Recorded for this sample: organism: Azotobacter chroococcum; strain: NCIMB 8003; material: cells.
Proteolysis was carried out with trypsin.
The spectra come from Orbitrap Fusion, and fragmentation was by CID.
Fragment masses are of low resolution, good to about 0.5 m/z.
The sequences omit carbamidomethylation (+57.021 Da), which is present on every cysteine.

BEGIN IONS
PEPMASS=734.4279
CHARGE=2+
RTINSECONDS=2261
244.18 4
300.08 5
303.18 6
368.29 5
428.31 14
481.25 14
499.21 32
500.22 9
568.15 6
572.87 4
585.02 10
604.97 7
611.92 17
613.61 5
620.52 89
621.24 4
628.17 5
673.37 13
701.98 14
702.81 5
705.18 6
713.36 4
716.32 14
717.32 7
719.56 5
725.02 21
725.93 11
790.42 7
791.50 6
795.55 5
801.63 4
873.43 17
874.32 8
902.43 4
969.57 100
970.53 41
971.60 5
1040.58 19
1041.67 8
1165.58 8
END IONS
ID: IADKAPAGNLTLAGR (confidence 90%)
Modified residues: none
Theoretical neutral mass: 1466.8205 Da
Precursor mass error: +14.1 ppm
Backbone bonds with an ion: 4 of 14
Precursor neutral mass: 1466.841 Da
Residues the ladder does not order: I1-D3, P6-L12, A13-R15
Fragment annotation:
- b3, 300.08
- y3, 303.18
- b4, 428.31
- b5-H2O, 481.25
- b5, 499.21
- b5 isotope, 500.22
- y12²⁺, 585.02
- y10, 969.57
- y10 isotope, 970.53
- y11, 1040.58
- y11 isotope, 1041.67
- b12, 1165.58